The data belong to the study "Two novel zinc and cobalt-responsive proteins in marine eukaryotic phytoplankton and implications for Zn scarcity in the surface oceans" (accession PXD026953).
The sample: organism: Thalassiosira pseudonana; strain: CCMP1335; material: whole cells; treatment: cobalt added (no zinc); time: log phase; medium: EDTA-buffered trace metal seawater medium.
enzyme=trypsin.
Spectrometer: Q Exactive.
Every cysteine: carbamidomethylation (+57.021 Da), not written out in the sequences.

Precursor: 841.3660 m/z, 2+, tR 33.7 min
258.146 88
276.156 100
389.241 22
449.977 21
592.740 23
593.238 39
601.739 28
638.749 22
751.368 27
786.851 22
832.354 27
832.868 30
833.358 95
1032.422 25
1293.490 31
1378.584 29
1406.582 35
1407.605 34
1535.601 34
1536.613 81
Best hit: CGNNDRDVTCTLEK
P(correct): 90%
Modified residues: only the fixed ones
Chemical formula: C64H108N22O27S2
Calculated mass: 1680.7196 Da
Error: -1.3 ppm
Backbone bonds with an ion: 4 of 13
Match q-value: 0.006
Measured neutral mass: 1680.717 Da
Ions assigned: 276.156 y(2); 389.241 y(3); 751.368 y(6); 1032.422 b(9); 1293.490 b(11); 1406.582 b(12); 258.146 y(2)-H2O; 1378.584 a(12)